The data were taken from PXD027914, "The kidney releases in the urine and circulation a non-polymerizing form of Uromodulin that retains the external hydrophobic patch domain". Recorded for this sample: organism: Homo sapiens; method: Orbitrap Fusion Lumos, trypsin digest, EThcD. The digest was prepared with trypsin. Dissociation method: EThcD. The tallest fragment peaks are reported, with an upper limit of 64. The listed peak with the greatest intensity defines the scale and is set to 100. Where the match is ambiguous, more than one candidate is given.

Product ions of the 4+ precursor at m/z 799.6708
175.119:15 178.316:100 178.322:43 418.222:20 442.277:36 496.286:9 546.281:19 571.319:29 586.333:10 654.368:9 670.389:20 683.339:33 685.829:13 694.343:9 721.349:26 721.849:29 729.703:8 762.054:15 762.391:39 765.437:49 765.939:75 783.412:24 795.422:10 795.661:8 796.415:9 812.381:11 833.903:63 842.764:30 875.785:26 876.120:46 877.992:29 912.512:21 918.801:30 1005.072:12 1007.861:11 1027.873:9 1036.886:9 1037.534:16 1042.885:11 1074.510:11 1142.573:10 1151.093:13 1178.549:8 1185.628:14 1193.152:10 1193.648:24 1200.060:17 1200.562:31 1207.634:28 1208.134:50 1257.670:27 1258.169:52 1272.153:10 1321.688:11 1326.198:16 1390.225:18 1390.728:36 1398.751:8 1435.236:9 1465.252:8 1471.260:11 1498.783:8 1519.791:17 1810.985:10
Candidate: RPVQHEYVDM[+15.9949]VAPQPPPVQVIEVEPAVR - fairly high
Modified residues: oxidation on M10 | Formula: C143H227N39O42S | Monoisotopic mass: 3194.6547 Da | Observed mass: 3194.654 Da
What each peak is:
mz,ion
175.119,y1
442.277,y4
571.319,y5
654.368,z6
670.389,y6
685.829,b11²⁺
694.343,c11²⁺
721.349,b12²⁺
721.849,b12²⁺ iso1
762.054,b20³⁺
762.391,b20³⁺ iso1
765.437,y14²⁺
765.939,y14²⁺ iso1
783.412,z7
833.903,b14²⁺
842.764,b22³⁺
875.785,b23³⁺
876.120,b23³⁺ iso1
877.992,y16²⁺
912.512,y8
918.801,b24³⁺
1007.861,b27³⁺
1037.534,c18²⁺
1142.573,b20²⁺
1151.093,c20²⁺
1207.634,c21²⁺
1208.134,c21²⁺ iso1
1272.153,c22²⁺
1321.688,c23²⁺
1519.791,c27²⁺